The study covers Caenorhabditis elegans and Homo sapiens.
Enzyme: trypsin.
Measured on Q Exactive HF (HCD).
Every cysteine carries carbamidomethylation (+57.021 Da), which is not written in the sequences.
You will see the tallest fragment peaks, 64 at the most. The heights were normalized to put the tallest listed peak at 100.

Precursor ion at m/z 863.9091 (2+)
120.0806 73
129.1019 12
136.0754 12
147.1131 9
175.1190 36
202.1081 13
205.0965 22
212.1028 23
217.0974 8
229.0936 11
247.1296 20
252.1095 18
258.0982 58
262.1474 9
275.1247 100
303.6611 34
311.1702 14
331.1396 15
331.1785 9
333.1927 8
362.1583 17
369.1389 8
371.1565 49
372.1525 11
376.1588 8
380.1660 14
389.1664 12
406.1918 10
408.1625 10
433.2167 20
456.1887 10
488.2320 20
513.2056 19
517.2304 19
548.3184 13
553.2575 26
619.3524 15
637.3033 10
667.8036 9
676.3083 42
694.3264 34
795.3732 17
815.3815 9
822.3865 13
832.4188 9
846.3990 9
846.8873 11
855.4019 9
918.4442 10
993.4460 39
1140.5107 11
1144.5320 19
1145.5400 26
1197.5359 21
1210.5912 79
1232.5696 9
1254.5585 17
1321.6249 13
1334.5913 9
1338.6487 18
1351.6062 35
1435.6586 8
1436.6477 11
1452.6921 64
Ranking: no peptide assigned
Neutral mass: 1725.804 Da